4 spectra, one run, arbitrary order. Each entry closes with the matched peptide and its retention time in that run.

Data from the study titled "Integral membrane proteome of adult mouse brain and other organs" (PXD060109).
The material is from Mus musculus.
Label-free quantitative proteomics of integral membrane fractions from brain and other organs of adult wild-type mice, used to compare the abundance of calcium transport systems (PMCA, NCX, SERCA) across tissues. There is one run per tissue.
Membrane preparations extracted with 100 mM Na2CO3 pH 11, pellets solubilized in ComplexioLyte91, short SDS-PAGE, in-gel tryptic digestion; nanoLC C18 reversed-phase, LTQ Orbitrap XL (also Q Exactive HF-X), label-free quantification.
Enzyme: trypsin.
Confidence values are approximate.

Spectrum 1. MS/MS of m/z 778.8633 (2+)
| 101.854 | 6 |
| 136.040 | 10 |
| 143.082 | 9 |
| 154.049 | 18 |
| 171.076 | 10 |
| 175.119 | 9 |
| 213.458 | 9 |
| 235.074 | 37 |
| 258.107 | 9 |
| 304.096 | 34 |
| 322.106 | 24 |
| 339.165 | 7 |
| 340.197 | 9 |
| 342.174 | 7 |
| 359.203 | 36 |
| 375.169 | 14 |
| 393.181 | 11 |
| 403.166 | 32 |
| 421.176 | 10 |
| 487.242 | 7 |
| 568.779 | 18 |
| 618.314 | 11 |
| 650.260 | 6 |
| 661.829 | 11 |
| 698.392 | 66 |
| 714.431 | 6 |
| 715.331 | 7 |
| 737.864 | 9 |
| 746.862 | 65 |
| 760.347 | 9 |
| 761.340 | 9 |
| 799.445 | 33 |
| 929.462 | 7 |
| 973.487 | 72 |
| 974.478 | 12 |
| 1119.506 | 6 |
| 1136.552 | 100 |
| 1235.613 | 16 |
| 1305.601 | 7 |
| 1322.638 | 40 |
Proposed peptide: SM[Oxidation]SVYC[Propionamide]TPNKPSR - probable, 90%
Peak annotations: 1136.552 is y(9) | 973.487 is y(8) | 698.392 is y(6) | 746.862 is precursor-CH4SO++ | 1322.638 is y(11) | 235.074 is b(2) | 359.203 is y(3) | 304.096 is b(3)-H2O | 799.445 is y(7) | 403.166 is b(4)-H2O | 322.106 is b(3) | 568.779 is y(9)++ | 1235.613 is y(10) | 661.829 is y(11)++ | 618.314 is y(10)++ | 393.181 is a(4) | 421.176 is b(4) | 171.076 is b(2)-CH4SO | 258.107 is b(3)-CH4SO | 340.197 is int PNK | 175.119 is y(1) | 487.242 is y(8)++ | 342.174 is y(3)-NH3
RT: 37.1 min

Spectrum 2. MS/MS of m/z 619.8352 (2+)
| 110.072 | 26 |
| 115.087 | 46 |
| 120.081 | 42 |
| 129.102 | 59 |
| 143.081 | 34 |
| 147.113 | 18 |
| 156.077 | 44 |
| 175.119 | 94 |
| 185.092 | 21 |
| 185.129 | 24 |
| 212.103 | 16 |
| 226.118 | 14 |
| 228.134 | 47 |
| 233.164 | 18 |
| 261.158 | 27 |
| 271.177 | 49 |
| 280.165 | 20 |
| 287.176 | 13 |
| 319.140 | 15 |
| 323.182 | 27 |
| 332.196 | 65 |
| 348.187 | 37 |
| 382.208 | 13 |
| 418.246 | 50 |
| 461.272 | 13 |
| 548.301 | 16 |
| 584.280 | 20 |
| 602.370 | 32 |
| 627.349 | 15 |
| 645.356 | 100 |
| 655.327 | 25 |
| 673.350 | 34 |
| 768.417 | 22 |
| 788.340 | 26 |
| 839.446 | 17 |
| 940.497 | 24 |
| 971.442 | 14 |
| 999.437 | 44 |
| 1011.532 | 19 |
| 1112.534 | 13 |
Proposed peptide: AGVATALAHKYH - confident, 99%
Peak annotations: 228.134 is b(3) | 156.077 is y(1) | 110.072 is imm H | 655.327 is y(5) | 940.497 is y(8) | 768.417 is y(6) | 1011.532 is y(9) | 839.446 is y(7) | 319.140 is y(2) | 382.208 is b(5)-H2O
RT: 64.9 min

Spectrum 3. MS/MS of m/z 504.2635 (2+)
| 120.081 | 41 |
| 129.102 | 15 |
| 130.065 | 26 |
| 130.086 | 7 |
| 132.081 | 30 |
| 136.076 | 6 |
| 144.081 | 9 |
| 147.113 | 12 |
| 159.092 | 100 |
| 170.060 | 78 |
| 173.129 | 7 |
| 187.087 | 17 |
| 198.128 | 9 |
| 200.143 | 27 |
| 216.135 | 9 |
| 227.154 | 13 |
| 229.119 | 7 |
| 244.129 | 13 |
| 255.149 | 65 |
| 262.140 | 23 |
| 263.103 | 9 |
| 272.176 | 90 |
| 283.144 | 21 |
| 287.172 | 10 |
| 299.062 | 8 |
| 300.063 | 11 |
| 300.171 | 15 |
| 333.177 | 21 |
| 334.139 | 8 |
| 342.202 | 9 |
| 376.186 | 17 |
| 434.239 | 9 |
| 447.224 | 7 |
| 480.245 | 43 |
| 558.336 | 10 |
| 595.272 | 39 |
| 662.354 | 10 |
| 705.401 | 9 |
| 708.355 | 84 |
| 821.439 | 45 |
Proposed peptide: WLLDFAS[Formyl]K - probable, 90%
Peak annotations: 159.092 is imm W | 272.176 is a(2) | 708.355 is y(6) | 821.439 is y(7) | 480.245 is y(4) | 120.081 is imm F | 595.272 is y(5) | 262.140 is y(2) | 333.177 is y(3) | 376.186 is int LDF | 129.102 is y(1)-H2O | 300.171 is b(2) | 244.129 is y(2)-H2O | 147.113 is y(1) | 342.202 is int LLD | 263.103 is int DF | 334.139 is int DFA | 447.224 is int LDFA | 229.119 is int LD | 130.086 is y(1)-NH3
RT: 124.7 min

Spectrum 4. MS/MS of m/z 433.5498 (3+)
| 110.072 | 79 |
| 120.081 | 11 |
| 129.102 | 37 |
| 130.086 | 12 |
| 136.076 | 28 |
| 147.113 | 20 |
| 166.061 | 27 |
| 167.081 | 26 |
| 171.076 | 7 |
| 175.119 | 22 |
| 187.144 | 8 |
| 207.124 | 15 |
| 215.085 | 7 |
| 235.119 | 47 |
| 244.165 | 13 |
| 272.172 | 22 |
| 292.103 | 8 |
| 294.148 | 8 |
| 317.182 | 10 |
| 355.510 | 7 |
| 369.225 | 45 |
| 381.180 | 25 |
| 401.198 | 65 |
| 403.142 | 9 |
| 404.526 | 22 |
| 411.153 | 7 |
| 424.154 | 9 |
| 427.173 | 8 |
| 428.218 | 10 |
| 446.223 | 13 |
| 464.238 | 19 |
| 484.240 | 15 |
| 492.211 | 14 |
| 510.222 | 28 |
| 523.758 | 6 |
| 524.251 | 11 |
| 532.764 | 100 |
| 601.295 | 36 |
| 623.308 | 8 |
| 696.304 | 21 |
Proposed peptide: PHHSGREEPRP - confident, 99%
Peak annotations: 532.764 is y(9)++ | 110.072 is imm H | 401.198 is y(10)+++ | 235.119 is b(2) | 369.225 is y(3) | 601.295 is y(10)++ | 272.172 is y(2) | 464.238 is y(8)++ | 207.124 is a(2) | 524.251 is y(9)-NH3++ | 355.510 is y(9)+++ | 523.758 is y(9)-H2O++
RT: 27.5 min